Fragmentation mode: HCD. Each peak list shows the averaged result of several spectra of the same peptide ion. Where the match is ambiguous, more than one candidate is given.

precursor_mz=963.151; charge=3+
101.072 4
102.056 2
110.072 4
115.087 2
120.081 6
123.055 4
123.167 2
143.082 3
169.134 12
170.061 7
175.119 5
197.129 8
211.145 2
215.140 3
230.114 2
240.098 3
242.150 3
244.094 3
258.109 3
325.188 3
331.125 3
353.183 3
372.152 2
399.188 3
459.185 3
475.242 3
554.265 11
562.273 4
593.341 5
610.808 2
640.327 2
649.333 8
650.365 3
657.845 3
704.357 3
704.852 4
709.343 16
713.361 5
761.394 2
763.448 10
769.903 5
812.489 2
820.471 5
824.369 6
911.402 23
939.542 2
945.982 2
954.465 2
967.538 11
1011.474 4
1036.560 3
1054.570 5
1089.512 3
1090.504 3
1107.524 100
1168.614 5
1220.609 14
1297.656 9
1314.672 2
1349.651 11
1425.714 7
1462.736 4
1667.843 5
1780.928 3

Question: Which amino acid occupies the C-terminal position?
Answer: Arginine, symbol R.

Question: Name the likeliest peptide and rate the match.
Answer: AASLLHGLGFSNEQLELPVSDFSGGWR - near certain, 99%

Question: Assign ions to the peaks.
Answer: 175.12 [y1], 475.24 [y4], 562.27 [y5], 709.34 [y6], 824.37 [y7], 911.40 [y8], 1107.52 [y10], 554.27 [y10^2+], 1220.61 [y11], 610.81 [y11^2+], 1349.65 [y12], 1462.74 [y13], 143.08 [b2], 230.11 [b3], 593.34 [b6], 650.37 [b7], 763.45 [b8], 820.47 [b9], 967.54 [b10], 1054.57 [b11], 1168.61 [b12], 1297.66 [b13], 649.33 [b13^2+], 1425.71 [b14], 713.36 [b14^2+], 769.90 [b15^2+], 1667.84 [b16], 1780.93 [b17], 1089.51 [y10-18], 1090.50 [y10-17], 325.19 [b4-18], 1036.56 [b11-18], 640.33 [b13-18^2+], 704.36 [b14-18^2+], 704.85 [b14-17^2+], 761.39 [b15-17^2+], 115.09 [a2], 939.54 [a10], 169.13 [internal PV-28], 197.13 [internal PV], 211.15 [internal LP], 240.10 [internal EQ-18], 242.15 [internal QL], 244.09 [internal NE], 258.11 [internal EQ], 331.13 [internal SNE], 372.15 [internal NEQ], 399.19 [internal PVSD], 459.19 [internal SNEQ], 101.07 [imm. Q], 102.06 [imm. E], 110.07 [imm. H], 120.08 [imm. F]

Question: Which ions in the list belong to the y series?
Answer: y1, y4, y5, y6, y7, y8, y10, y11, y12 and y13.

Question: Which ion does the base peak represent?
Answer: For m/z 1107.524, the assignment is y10: the last 10 residues (PVSDFSGGWR), charge 1+.

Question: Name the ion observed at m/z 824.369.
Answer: At m/z 824.369 the ion is y7, which denotes the last 7 residues (DFSGGWR), charge 1+.

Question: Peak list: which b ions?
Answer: b2, b3, b6, b7, b8, b9, b10, b11, b12, b13, b14, b15, b16 and b17.